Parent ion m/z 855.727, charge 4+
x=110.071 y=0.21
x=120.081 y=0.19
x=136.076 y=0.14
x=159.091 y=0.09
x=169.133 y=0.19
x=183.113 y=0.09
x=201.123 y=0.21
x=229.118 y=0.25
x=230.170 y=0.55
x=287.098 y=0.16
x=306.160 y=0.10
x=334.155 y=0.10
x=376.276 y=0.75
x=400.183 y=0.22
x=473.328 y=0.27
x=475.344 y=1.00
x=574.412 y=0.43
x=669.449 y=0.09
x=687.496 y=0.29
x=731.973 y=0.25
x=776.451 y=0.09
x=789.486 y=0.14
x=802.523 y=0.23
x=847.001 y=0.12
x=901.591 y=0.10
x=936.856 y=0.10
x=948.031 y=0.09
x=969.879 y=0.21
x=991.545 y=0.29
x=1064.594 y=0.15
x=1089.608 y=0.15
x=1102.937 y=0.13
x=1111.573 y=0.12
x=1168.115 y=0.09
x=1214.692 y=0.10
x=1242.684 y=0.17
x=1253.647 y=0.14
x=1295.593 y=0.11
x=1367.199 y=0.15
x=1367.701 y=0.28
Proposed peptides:
1. IDGNLVIRPYTPVSSDDDK[+229.1629]GFVDLVVK[+229.1629] [99%]
Molecular formula: C149[13C]8H253N35[15N]2O47 | Theoretical neutral mass: 3418.8754 Da | Share of listed intensity explained: 80% | Backbone bonds with an ion: 17 of 26 | Protein: NADH-cytochrome b5 reductase 3 (Cyb5r3, Q9DCN2)
Marked peaks: y2 475.344; y1 376.276; cleaved tag 230.170; y3 574.412; y14 2+ 991.545; y4 687.496; b23 2+ iso1 1367.701; b2 229.118; y9 2+ 731.973; y5 802.523; b4 400.183; y22 3+ 969.879; a2 201.123; imm. F 120.081; b11 1242.684; int(DGN) 287.098; y25 3+ 1064.594; b23 2+ 1367.199; y16 2+ 1089.608; imm. Y 136.076; y10 2+ 789.486; y26 3+ 1102.937; y11 2+ 847.001; y21 3+ 936.856; y6 901.591; a11 1214.692; y13 2+ 948.031

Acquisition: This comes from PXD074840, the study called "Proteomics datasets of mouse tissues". Origin (species): Mus musculus. Experimental condition: strain: C57BL/6N; sex: male and female mixed in TMT set. The peptides come from proteins digested with trypsin. Mass spectrometer Orbitrap Exploris 240, fragmentation HCD.